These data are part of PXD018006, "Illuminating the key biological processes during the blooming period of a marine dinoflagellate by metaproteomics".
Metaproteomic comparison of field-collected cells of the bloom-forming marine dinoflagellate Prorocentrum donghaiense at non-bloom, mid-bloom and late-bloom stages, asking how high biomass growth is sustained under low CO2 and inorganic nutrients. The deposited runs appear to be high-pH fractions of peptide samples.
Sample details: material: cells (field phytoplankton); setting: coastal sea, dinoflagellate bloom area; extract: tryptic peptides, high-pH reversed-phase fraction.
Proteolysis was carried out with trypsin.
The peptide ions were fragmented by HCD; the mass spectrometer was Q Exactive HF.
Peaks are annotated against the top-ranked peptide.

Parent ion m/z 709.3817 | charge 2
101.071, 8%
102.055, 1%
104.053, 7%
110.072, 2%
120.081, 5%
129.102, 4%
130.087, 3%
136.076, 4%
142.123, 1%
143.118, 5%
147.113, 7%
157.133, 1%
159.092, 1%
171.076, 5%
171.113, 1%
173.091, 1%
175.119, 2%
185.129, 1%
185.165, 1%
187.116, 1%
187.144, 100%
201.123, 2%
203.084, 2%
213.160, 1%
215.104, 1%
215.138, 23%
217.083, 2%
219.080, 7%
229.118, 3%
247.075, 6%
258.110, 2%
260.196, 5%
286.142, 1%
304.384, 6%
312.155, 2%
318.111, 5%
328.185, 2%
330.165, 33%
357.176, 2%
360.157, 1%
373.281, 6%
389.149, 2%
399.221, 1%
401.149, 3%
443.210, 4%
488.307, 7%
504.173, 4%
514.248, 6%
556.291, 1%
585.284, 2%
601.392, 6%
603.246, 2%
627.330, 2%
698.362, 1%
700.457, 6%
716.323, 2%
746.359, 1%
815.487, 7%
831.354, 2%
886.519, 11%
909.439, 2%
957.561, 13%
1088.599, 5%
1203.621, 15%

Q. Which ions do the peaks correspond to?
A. 104.053 imm M, 129.102 y_1-H2O, 130.087 y_1-NH3, 147.113 y_1, 185.165 int. VL-CO, 187.144 a_2, 201.123 int. LD-CO, 203.084 int. MA, 213.160 int. VL, 215.104 int. DV, 215.138 b_2, 219.080 int. DM-CO, 229.118 int. LD, 247.075 int. DM, 258.110 int. AAD, 260.196 y_2, 312.155 b_3-H2O, 318.111 int. DMA, 328.185 int. DVL, 330.165 b_3, 357.176 int. AADV, 360.157 int. LDM, 373.281 y_3, 389.149 int. DMAA, 399.221 int. ADVL, 443.210 int. DVLD, 488.307 y_4, 601.392 y_5, 700.457 y_6, 815.487 y_7, 886.519 y_8, 957.561 y_9, 1088.599 y_10, 1203.621 y_11

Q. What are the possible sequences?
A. TLDMAADVLDILK
Estimated confidence: very high, 99%
Not ruled out: none close